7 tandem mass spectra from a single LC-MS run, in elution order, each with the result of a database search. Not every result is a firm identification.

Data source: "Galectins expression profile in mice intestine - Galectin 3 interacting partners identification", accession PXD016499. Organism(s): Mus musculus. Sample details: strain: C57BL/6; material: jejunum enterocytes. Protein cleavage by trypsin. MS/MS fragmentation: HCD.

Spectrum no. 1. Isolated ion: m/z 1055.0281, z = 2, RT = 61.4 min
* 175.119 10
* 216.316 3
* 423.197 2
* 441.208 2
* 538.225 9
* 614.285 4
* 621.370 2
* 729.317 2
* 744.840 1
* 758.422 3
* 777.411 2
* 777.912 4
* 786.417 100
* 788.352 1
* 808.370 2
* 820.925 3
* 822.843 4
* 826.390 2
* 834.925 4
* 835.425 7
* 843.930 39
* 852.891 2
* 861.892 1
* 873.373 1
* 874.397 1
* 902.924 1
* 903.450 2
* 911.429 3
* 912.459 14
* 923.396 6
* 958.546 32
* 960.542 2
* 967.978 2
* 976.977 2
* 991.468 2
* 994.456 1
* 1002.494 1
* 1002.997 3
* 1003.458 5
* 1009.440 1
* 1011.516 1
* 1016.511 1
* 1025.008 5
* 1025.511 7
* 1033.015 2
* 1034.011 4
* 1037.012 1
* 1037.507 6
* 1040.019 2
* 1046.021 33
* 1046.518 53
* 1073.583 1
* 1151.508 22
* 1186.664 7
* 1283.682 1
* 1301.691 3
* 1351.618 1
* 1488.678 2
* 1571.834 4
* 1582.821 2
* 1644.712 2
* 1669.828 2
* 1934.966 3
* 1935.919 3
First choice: VGEHN[Deamidated]GGRDLDSLHSFVLR - very high, 99%
Formula: C90H141N29O30
Bonds covered: 14 of 18
Protein: Thioredoxin domain-containing protein 5 (Txndc5, Q91W90)
Precursor neutral mass: 2108.042 Da
Stretches of unproven order: V1-G2, G6-R8, S12-L13
Marked peaks:
* 175.119 10 y(1)+
* 216.316 3 unassigned
* 423.197 2 b(4)+
* 441.208 2 unassigned
* 538.225 9 b(5)+
* 614.285 4 unassigned
* 621.370 2 y(5)+
* 729.317 2 unassigned
* 744.840 1 b(14)++
* 758.422 3 y(6)+
* 777.411 2 y(14)-H2O++
* 777.912 4 y(14)-NH3++
* 786.417 100 y(14)++
* 788.352 1 b(15)++
* 808.370 2 b(8)+
* 820.925 3 unassigned
* 822.843 4 unassigned
* 826.390 2 unassigned
* 834.925 4 y(15)-H2O++
* 835.425 7 y(15)-NH3++
* 843.930 39 y(15)++
* 852.891 2 b(16)-H2O++
* 861.892 1 b(16)++
* 873.373 1 unassigned
* 874.397 1 unassigned
* 902.924 1 b(17)-NH3++
* 903.450 2 y(16)-H2O++
* 911.429 3 b(17)++
* 912.459 14 y(16)++
* 923.396 6 b(9)+
* 958.546 32 y(8)+
* 960.542 2 unassigned
* 967.978 2 b(18)++
* 976.977 2 y(17)++
* 991.468 2 unassigned
* 994.456 1 unassigned
* 1002.494 1 unassigned
* 1002.997 3 unassigned
* 1003.458 5 unassigned
* 1009.440 1 unassigned
* 1011.516 1 unassigned
* 1016.511 1 unassigned
* 1025.008 5 unassigned
* 1025.511 7 unassigned
* 1033.015 2 unassigned
* 1034.011 4 unassigned
* 1037.012 1 unassigned
* 1037.507 6 unassigned
* 1040.019 2 unassigned
* 1046.021 33 precursor-H2O++
* 1046.518 53 precursor-NH3++
* 1073.583 1 y(9)+
* 1151.508 22 b(11)+
* 1186.664 7 y(10)+
* 1283.682 1 y(11)-H2O+
* 1301.691 3 y(11)+
* 1351.618 1 b(13)+
* 1488.678 2 b(14)+
* 1571.834 4 y(14)+
* 1582.821 2 unassigned
* 1644.712 2 unassigned
* 1669.828 2 y(15)-NH3+
* 1934.966 3 unassigned
* 1935.919 3 y(17)-NH3+

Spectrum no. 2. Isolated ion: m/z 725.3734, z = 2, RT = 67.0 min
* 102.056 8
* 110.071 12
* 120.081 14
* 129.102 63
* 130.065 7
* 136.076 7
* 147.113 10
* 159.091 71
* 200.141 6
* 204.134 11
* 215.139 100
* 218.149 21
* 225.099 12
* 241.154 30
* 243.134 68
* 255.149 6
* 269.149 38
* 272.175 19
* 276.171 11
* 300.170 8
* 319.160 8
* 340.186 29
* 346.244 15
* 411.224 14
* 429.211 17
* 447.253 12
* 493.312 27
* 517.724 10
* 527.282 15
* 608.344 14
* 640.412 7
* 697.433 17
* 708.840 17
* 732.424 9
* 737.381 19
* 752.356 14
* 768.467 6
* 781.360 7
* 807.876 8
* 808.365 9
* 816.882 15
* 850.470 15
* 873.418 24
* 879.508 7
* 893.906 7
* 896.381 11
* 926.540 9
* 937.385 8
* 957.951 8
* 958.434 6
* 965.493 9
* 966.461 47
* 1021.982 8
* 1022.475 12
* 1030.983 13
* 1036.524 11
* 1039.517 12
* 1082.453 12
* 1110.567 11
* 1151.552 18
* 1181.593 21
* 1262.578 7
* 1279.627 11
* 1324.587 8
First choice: [Delta:H(2)C(2)]-IEAAC[Carbamidomethyl]FATIKDGK - moderate, 80%
Precursor neutral mass: 1448.732 Da
Marked peaks:
* 102.056 8 imm. E
* 110.071 12 unassigned
* 120.081 14 imm. F
* 129.102 63 y(1)-H2O+
* 130.065 7 unassigned
* 136.076 7 unassigned
* 147.113 10 y(1)+
* 159.091 71 unassigned
* 200.141 6 unassigned
* 204.134 11 y(2)+
* 215.139 100 unassigned
* 218.149 21 unassigned
* 225.099 12 unassigned
* 241.154 30 a(2)+
* 243.134 68 unassigned
* 255.149 6 unassigned
* 269.149 38 b(2)+
* 272.175 19 unassigned
* 276.171 11 unassigned
* 300.170 8 unassigned
* 319.160 8 y(3)+
* 340.186 29 b(3)+
* 346.244 15 unassigned
* 411.224 14 b(4)+
* 429.211 17 unassigned
* 447.253 12 y(4)+
* 493.312 27 unassigned
* 517.724 10 unassigned
* 527.282 15 unassigned
* 608.344 14 unassigned
* 640.412 7 unassigned
* 697.433 17 unassigned
* 708.840 17 unassigned
* 732.424 9 y(7)+
* 737.381 19 unassigned
* 752.356 14 unassigned
* 768.467 6 unassigned
* 781.360 7 unassigned
* 807.876 8 unassigned
* 808.365 9 unassigned
* 816.882 15 unassigned
* 850.470 15 unassigned
* 873.418 24 unassigned
* 879.508 7 unassigned
* 893.906 7 unassigned
* 896.381 11 unassigned
* 926.540 9 unassigned
* 937.385 8 unassigned
* 957.951 8 unassigned
* 958.434 6 unassigned
* 965.493 9 unassigned
* 966.461 47 unassigned
* 1021.982 8 unassigned
* 1022.475 12 unassigned
* 1030.983 13 unassigned
* 1036.524 11 unassigned
* 1039.517 12 y(9)+
* 1082.453 12 unassigned
* 1110.567 11 y(10)+
* 1151.552 18 unassigned
* 1181.593 21 y(11)+
* 1262.578 7 unassigned
* 1279.627 11 unassigned
* 1324.587 8 unassigned

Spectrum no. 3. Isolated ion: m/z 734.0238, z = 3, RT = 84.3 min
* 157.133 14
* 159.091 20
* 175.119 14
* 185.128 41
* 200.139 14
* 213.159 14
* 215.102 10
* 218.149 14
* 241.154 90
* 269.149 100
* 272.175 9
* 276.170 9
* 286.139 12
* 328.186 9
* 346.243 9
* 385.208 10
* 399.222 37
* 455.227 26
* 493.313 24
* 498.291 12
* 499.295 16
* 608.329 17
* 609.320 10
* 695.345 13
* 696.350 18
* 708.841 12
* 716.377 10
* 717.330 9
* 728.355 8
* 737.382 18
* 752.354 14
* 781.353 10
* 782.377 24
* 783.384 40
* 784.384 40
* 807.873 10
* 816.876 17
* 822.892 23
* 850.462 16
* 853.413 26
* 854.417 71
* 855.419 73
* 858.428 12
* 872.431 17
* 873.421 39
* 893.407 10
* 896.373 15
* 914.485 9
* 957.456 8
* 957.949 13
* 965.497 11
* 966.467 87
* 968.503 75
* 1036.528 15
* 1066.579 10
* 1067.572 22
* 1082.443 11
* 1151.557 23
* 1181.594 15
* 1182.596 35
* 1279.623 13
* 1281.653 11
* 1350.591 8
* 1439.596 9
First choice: [Delta:H(2)C(2)]-IEWLESHQDADIEDFKAK - moderate, 80%
Precursor neutral mass: 2199.050 Da
Marked peaks:
* 157.133 14 unassigned
* 159.091 20 imm. W
* 175.119 14 unassigned
* 185.128 41 unassigned
* 200.139 14 y(2)-H2O+
* 213.159 14 unassigned
* 215.102 10 unassigned
* 218.149 14 y(2)+
* 241.154 90 a(2)+
* 269.149 100 b(2)+
* 272.175 9 unassigned
* 276.170 9 int(FK)
* 286.139 12 unassigned
* 328.186 9 unassigned
* 346.243 9 y(3)+
* 385.208 10 unassigned
* 399.222 37 unassigned
* 455.227 26 b(3)+
* 493.313 24 y(4)+
* 498.291 12 unassigned
* 499.295 16 unassigned
* 608.329 17 unassigned
* 609.320 10 unassigned
* 695.345 13 unassigned
* 696.350 18 unassigned
* 708.841 12 y(12)++
* 716.377 10 unassigned
* 717.330 9 unassigned
* 728.355 8 precursor-NH3+++
* 737.382 18 y(6)+
* 752.354 14 y(13)++
* 781.353 10 unassigned
* 782.377 24 unassigned
* 783.384 40 unassigned
* 784.384 40 b(6)+
* 807.873 10 y(14)-H2O++
* 816.876 17 y(14)++
* 822.892 23 unassigned
* 850.462 16 y(7)+
* 853.413 26 unassigned
* 854.417 71 unassigned
* 855.419 73 unassigned
* 858.428 12 unassigned
* 872.431 17 unassigned
* 873.421 39 y(15)++
* 893.407 10 unassigned
* 896.373 15 unassigned
* 914.485 9 unassigned
* 957.456 8 y(16)-H2O++
* 957.949 13 y(16)-NH3++
* 965.497 11 y(8)+
* 966.467 87 y(16)++
* 968.503 75 unassigned
* 1036.528 15 y(9)+
* 1066.579 10 unassigned
* 1067.572 22 unassigned
* 1082.443 11 unassigned
* 1151.557 23 y(10)+
* 1181.594 15 unassigned
* 1182.596 35 unassigned
* 1279.623 13 y(11)+
* 1281.653 11 unassigned
* 1350.591 8 b(11)+
* 1439.596 9 unassigned

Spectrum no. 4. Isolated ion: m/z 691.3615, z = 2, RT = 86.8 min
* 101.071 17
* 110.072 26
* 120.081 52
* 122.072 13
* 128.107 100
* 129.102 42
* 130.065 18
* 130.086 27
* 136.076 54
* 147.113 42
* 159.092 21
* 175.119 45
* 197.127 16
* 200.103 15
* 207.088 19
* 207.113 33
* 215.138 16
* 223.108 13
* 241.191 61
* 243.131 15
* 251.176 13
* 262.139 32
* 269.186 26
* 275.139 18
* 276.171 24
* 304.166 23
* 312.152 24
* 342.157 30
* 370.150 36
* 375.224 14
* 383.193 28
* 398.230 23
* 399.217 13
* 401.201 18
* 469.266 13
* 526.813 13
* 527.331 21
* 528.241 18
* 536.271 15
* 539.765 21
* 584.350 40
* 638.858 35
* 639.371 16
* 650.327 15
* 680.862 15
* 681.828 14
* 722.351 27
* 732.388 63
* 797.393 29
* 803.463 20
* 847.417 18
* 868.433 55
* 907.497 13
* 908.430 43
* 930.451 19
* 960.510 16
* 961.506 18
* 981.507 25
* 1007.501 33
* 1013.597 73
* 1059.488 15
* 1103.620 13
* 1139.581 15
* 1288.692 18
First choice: [Acetyl]-LSSAIAFTYNPR - moderate, 70%
Precursor neutral mass: 1380.708 Da
Marked peaks:
* 101.071 17 unassigned
* 110.072 26 unassigned
* 120.081 52 imm. F
* 122.072 13 unassigned
* 128.107 100 a(1)+
* 129.102 42 unassigned
* 130.065 18 unassigned
* 130.086 27 unassigned
* 136.076 54 imm. Y
* 147.113 42 unassigned
* 159.092 21 unassigned
* 175.119 45 y(1)+
* 197.127 16 unassigned
* 200.103 15 unassigned
* 207.088 19 unassigned
* 207.113 33 unassigned
* 215.138 16 a(2)+
* 223.108 13 unassigned
* 241.191 61 unassigned
* 243.131 15 b(2)+
* 251.176 13 unassigned
* 262.139 32 unassigned
* 269.186 26 unassigned
* 275.139 18 unassigned
* 276.171 24 unassigned
* 304.166 23 unassigned
* 312.152 24 b(3)-H2O+
* 342.157 30 unassigned
* 370.150 36 unassigned
* 375.224 14 unassigned
* 383.193 28 b(4)-H2O+
* 398.230 23 unassigned
* 399.217 13 unassigned
* 401.201 18 b(4)+
* 469.266 13 unassigned
* 526.813 13 unassigned
* 527.331 21 unassigned
* 528.241 18 unassigned
* 536.271 15 unassigned
* 539.765 21 unassigned
* 584.350 40 unassigned
* 638.858 35 unassigned
* 639.371 16 unassigned
* 650.327 15 y(5)+
* 680.862 15 unassigned
* 681.828 14 unassigned
* 722.351 27 unassigned
* 732.388 63 b(7)+
* 797.393 29 y(6)+
* 803.463 20 unassigned
* 847.417 18 unassigned
* 868.433 55 y(7)+
* 907.497 13 unassigned
* 908.430 43 unassigned
* 930.451 19 unassigned
* 960.510 16 unassigned
* 961.506 18 unassigned
* 981.507 25 y(8)+
* 1007.501 33 unassigned
* 1013.597 73 unassigned
* 1059.488 15 unassigned
* 1103.620 13 unassigned
* 1139.581 15 y(10)+
* 1288.692 18 unassigned

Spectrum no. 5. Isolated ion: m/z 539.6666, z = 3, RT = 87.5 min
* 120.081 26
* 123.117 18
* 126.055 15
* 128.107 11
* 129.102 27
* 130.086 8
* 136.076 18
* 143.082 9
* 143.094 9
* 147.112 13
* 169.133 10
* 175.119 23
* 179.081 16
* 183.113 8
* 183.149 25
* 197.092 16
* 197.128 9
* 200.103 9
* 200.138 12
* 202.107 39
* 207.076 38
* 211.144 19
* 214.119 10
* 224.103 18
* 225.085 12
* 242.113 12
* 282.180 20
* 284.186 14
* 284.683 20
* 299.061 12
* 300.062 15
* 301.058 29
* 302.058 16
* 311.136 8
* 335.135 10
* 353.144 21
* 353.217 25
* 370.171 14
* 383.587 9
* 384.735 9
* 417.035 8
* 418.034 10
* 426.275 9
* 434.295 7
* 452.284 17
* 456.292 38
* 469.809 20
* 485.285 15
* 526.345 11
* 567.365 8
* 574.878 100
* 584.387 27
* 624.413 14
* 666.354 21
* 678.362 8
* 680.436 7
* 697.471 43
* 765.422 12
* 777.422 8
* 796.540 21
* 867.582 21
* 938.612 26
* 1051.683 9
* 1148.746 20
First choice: [Acetyl]-QAQVPLAAVIKPLAR - moderate, 80%
Precursor neutral mass: 1615.978 Da
Marked peaks:
* 120.081 26 unassigned
* 123.117 18 unassigned
* 126.055 15 unassigned
* 128.107 11 unassigned
* 129.102 27 unassigned
* 130.086 8 unassigned
* 136.076 18 unassigned
* 143.082 9 a(1)+
* 143.094 9 unassigned
* 147.112 13 unassigned
* 169.133 10 int(VP-CO)
* 175.119 23 y(1)+
* 179.081 16 unassigned
* 183.113 8 unassigned
* 183.149 25 int(PL-CO)
* 197.092 16 unassigned
* 197.128 9 int(VP)
* 200.103 9 int(AQ)
* 200.138 12 unassigned
* 202.107 39 unassigned
* 207.076 38 unassigned
* 211.144 19 int(PL)
* 214.119 10 a(2)+
* 224.103 18 b(2)-H2O+
* 225.085 12 b(2)-NH3+
* 242.113 12 b(2)+
* 282.180 20 int(PLA)
* 284.186 14 y(5)-NH3++
* 284.683 20 unassigned
* 299.061 12 unassigned
* 300.062 15 unassigned
* 301.058 29 unassigned
* 302.058 16 unassigned
* 311.136 8 unassigned
* 335.135 10 unassigned
* 353.144 21 b(3)-NH3+
* 353.217 25 int(PLAA)
* 370.171 14 b(3)+
* 383.587 9 unassigned
* 384.735 9 unassigned
* 417.035 8 unassigned
* 418.034 10 unassigned
* 426.275 9 unassigned
* 434.295 7 y(8)++
* 452.284 17 int(PLAAV)
* 456.292 38 y(4)+
* 469.809 20 y(9)++
* 485.285 15 unassigned
* 526.345 11 unassigned
* 567.365 8 y(5)-NH3+
* 574.878 100 y(11)++
* 584.387 27 y(5)+
* 624.413 14 y(12)++
* 666.354 21 unassigned
* 678.362 8 unassigned
* 680.436 7 unassigned
* 697.471 43 y(6)+
* 765.422 12 unassigned
* 777.422 8 unassigned
* 796.540 21 y(7)+
* 867.582 21 y(8)+
* 938.612 26 y(9)+
* 1051.683 9 unassigned
* 1148.746 20 y(11)+

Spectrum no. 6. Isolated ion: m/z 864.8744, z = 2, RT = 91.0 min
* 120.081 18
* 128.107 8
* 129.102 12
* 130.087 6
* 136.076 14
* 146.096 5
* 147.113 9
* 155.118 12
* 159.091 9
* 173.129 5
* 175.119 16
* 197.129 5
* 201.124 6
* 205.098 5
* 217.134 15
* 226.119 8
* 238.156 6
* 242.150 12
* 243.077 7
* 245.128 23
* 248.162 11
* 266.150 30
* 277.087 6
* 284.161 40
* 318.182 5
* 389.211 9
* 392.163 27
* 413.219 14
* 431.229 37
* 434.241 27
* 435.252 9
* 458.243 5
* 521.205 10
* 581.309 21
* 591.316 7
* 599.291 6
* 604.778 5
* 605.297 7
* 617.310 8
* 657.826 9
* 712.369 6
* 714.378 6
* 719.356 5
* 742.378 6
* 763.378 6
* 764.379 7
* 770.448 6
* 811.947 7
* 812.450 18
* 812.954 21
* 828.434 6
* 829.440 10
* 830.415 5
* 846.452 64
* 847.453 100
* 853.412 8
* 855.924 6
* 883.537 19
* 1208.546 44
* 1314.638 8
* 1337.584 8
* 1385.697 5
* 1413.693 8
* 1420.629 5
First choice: [Delta:H(2)C(2)]-FAM[Oxidation]EPEEFDSDTLR - very low, 35%
Precursor neutral mass: 1727.734 Da
Marked peaks:
* 120.081 18 imm. F
* 128.107 8 unassigned
* 129.102 12 unassigned
* 130.087 6 unassigned
* 136.076 14 unassigned
* 146.096 5 a(1)+
* 147.113 9 unassigned
* 155.118 12 unassigned
* 159.091 9 unassigned
* 173.129 5 unassigned
* 175.119 16 y(1)+
* 197.129 5 unassigned
* 201.124 6 unassigned
* 205.098 5 unassigned
* 217.134 15 a(2)+
* 226.119 8 unassigned
* 238.156 6 unassigned
* 242.150 12 unassigned
* 243.077 7 unassigned
* 245.128 23 b(2)+
* 248.162 11 unassigned
* 266.150 30 unassigned
* 277.087 6 unassigned
* 284.161 40 unassigned
* 318.182 5 unassigned
* 389.211 9 unassigned
* 392.163 27 b(3)+
* 413.219 14 unassigned
* 431.229 37 unassigned
* 434.241 27 unassigned
* 435.252 9 unassigned
* 458.243 5 unassigned
* 521.205 10 b(4)+
* 581.309 21 unassigned
* 591.316 7 y(5)+
* 599.291 6 unassigned
* 604.778 5 y(10)++
* 605.297 7 unassigned
* 617.310 8 unassigned
* 657.826 9 unassigned
* 712.369 6 unassigned
* 714.378 6 unassigned
* 719.356 5 unassigned
* 742.378 6 unassigned
* 763.378 6 unassigned
* 764.379 7 unassigned
* 770.448 6 unassigned
* 811.947 7 unassigned
* 812.450 18 unassigned
* 812.954 21 unassigned
* 828.434 6 unassigned
* 829.440 10 unassigned
* 830.415 5 unassigned
* 846.452 64 unassigned
* 847.453 100 unassigned
* 853.412 8 y(7)+
* 855.924 6 unassigned
* 883.537 19 unassigned
* 1208.546 44 y(10)+
* 1314.638 8 unassigned
* 1337.584 8 y(11)+
* 1385.697 5 unassigned
* 1413.693 8 unassigned
* 1420.629 5 y(12)-CH4SO+

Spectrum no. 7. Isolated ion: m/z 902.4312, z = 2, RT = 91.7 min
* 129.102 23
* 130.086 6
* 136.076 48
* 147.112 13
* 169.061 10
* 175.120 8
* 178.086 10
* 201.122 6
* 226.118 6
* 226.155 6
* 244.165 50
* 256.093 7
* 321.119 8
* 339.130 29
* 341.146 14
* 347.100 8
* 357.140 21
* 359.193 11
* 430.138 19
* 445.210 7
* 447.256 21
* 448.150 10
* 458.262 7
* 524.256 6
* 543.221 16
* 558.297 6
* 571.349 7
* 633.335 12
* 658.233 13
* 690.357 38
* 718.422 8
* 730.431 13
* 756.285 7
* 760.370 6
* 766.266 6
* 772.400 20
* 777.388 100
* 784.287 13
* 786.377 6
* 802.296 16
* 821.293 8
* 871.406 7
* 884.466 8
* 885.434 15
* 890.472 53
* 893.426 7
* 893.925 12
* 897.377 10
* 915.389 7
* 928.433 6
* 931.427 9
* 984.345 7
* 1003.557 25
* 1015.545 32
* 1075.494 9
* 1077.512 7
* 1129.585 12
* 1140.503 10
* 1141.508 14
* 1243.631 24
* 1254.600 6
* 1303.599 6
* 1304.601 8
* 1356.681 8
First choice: [Acetyl]-SGC[Carbamidomethyl]TINNPAEFIVDPK - high, 85%
Formula: C78H122N20O27S
Bonds covered: 11 of 15
Protein: Filamin-B (Flnb, Q80X90)
Precursor neutral mass: 1802.848 Da
Stretches of unproven order: S1-C3, P8-E10
Marked peaks:
* 129.102 23 y(1)-H2O+
* 130.086 6 y(1)-NH3+
* 136.076 48 unassigned
* 147.112 13 y(1)+
* 169.061 10 b(2)-H2O+
* 175.120 8 unassigned
* 178.086 10 unassigned
* 201.122 6 unassigned
* 226.118 6 unassigned
* 226.155 6 y(2)-H2O+
* 244.165 50 y(2)+
* 256.093 7 unassigned
* 321.119 8 unassigned
* 339.130 29 unassigned
* 341.146 14 unassigned
* 347.100 8 b(3)+
* 357.140 21 unassigned
* 359.193 11 y(3)+
* 430.138 19 b(4)-H2O+
* 445.210 7 int(PAEF)
* 447.256 21 unassigned
* 448.150 10 b(4)+
* 458.262 7 y(4)+
* 524.256 6 unassigned
* 543.221 16 b(5)-H2O+
* 558.297 6 unassigned
* 571.349 7 y(5)+
* 633.335 12 unassigned
* 658.233 13 unassigned
* 690.357 38 unassigned
* 718.422 8 y(6)+
* 730.431 13 unassigned
* 756.285 7 unassigned
* 760.370 6 unassigned
* 766.266 6 unassigned
* 772.400 20 unassigned
* 777.388 100 unassigned
* 784.287 13 unassigned
* 786.377 6 unassigned
* 802.296 16 unassigned
* 821.293 8 unassigned
* 871.406 7 unassigned
* 884.466 8 unassigned
* 885.434 15 unassigned
* 890.472 53 unassigned
* 893.426 7 precursor-H2O++
* 893.925 12 precursor-NH3++
* 897.377 10 unassigned
* 915.389 7 unassigned
* 928.433 6 unassigned
* 931.427 9 unassigned
* 984.345 7 unassigned
* 1003.557 25 unassigned
* 1015.545 32 y(9)+
* 1075.494 9 unassigned
* 1077.512 7 unassigned
* 1129.585 12 y(10)+
* 1140.503 10 unassigned
* 1141.508 14 unassigned
* 1243.631 24 y(11)+
* 1254.600 6 unassigned
* 1303.599 6 unassigned
* 1304.601 8 unassigned
* 1356.681 8 unassigned